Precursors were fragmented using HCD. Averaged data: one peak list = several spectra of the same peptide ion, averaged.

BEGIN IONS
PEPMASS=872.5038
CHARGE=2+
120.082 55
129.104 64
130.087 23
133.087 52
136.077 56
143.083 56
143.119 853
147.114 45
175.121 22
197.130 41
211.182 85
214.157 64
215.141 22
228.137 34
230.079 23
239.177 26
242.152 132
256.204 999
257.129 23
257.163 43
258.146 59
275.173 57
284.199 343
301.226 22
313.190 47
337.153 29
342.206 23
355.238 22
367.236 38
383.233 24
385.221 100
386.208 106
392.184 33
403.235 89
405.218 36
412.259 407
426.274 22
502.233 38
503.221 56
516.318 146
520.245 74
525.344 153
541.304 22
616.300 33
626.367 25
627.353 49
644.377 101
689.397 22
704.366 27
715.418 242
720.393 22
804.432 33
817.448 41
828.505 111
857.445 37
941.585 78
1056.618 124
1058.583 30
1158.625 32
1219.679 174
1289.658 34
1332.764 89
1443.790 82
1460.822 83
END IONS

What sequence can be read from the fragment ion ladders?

The precursor sits at m/z 872.5038 with charge 2+, so the neutral mass is 1742.993 Da.

With water plus a proton (19.018) as the starting point, the y ladder from the C-terminus reads:
y1 147.114: +128.096 = K
y2 275.173: +128.059 = Q
y3 403.235: +128.062 = Q
y4 516.318: +113.083 = L/I
y5 644.377: +128.059 = Q
y6 715.418: +71.041 = A
y7 828.505: +113.087 = L/I
y8 941.585: +113.080 = L/I
y9 1056.618: +115.033 = D
y10 1219.679: +163.061 = Y
y11 1332.764: +113.085 = L/I
y12 1460.822: +128.058 = Q
MH+ minus the last y ion: 283.18 = residues left unassigned

b ladder (N-terminus first), start = proton (1.007):
b 284.199: +283.192 = residues left unassigned
b 412.259: +128.060 = Q
b 525.344: +113.085 = L/I

From these steps alone: <gap 283.192>QLYDLLAQLQQK. I and L are not distinguished.

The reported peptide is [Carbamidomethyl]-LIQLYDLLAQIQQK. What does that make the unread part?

283.192 = [Carbamidomethyl]-LI (calculated 283.190)
The peptide's calculated mass is 1742.993 Da.

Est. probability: 99%
Explained peaks:
129.104	y1-H2O
130.087	y1-NH3
136.077	imm. Y
143.119	a1
147.114	y1
214.157	internal IQ-CO
242.152	internal IQ
256.204	a2
257.129	internal QQ
257.163	y2-H2O
258.146	y2-NH3
275.173	y2
284.199	b2
313.190	internal LAQ
342.206	internal DLL
355.238	internal IQL
385.221	y3-H2O
386.208	y3-NH3
392.184	internal LYD
403.235	y3
405.218	internal QLY
412.259	b3
426.274	internal LLAQ
516.318	y4
520.245	internal QLYD
525.344	b4
627.353	y5-NH3
644.377	y5
715.418	y6
828.505	y7
941.585	y8
1056.618	y9
1219.679	y10
1332.764	y11
1443.790	y12-NH3
1460.822	y12